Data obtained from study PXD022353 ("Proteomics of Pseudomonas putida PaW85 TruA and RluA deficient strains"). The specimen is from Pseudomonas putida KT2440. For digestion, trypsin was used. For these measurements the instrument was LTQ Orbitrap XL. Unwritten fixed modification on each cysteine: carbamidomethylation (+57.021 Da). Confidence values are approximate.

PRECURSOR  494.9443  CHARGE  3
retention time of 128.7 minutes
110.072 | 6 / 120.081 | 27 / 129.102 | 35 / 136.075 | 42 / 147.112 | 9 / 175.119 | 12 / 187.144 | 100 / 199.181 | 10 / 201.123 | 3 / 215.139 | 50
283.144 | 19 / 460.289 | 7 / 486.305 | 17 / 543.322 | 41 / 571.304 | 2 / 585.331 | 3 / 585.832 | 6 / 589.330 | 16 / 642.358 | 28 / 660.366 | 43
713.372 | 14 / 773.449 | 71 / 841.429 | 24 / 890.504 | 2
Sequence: DRWIAAQVGPTLR
Estimated probability: 99%
Runners-up: none
Calculated monoisotopic mass: 1481.8103 Da
Precursor error: +0.5 ppm
Explained intensity: 19%
From protein: Glutathione synthetase (gshB, Q88D35)
Location: 252-264
Order not shown by the fragments: D1-I4, P10-L12
Matched peaks: y5 543.322, b7 841.429, y4 486.305, b6 713.372, y1 175.119, b4 571.304